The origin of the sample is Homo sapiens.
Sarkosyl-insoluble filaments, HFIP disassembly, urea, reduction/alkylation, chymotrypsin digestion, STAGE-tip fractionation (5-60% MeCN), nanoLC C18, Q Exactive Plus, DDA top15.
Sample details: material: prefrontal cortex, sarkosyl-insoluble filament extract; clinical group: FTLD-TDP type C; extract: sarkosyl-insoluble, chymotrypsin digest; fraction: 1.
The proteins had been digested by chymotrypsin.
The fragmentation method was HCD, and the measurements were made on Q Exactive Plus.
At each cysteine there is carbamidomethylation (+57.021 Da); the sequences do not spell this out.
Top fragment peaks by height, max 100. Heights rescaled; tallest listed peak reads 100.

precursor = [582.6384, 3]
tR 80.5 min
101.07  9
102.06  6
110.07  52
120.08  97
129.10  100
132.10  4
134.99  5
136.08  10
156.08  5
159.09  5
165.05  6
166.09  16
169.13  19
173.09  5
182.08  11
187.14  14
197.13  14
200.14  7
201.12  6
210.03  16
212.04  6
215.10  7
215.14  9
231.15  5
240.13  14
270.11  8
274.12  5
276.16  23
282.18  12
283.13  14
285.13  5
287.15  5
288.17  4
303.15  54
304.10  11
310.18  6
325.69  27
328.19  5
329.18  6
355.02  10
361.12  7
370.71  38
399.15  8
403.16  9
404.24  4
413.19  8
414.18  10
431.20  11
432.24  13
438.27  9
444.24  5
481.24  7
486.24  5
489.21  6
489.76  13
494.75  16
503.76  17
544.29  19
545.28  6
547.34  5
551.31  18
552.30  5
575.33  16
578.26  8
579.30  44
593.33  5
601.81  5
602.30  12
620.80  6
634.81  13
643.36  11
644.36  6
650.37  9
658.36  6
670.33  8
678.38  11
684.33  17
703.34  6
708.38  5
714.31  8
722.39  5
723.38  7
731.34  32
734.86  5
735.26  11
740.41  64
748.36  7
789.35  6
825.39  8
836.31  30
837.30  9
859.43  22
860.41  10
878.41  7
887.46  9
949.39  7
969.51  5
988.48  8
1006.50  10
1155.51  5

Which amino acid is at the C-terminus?
Phenylalanine [F].

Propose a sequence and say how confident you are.
1. KAECLEKFPVIQHF, probability 99%

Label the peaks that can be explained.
[(101.07, "immonium Q"), (102.06, "immonium E"), (110.07, "immonium H"), (120.08, "immonium F"), (166.09, "y1"), (169.13, "PV-28 internal"), (197.13, "PV internal"), (200.14, "b2"), (274.12, "CL internal"), (285.13, "y2-18"), (303.15, "y2"), (329.18, "b3"), (361.12, "AEC internal"), (370.71, "y6(2+)"), (403.16, "ECL internal"), (413.19, "y3-18"), (414.18, "y3-17"), (431.20, "y3"), (438.27, "PVIQ internal"), (444.24, "y7(2+)"), (489.21, "b4"), (494.75, "b8-18(2+)"), (503.76, "b8(2+)"), (544.29, "y4"), (575.33, "PVIQH internal"), (601.81, "b10(2+)"), (658.36, "b11(2+)"), (703.34, "a6"), (714.31, "b6-17"), (722.39, "b12(2+)"), (723.38, "y6-17"), (731.34, "b6"), (740.41, "y6"), (859.43, "b7"), (988.48, "b8-18"), (1006.50, "b8")]

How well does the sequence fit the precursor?
The expected m/z is 582.6396, making the error -2.1 ppm.

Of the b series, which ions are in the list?
b2, b3, b4, b6, b7, b8, b10, b11 and b12.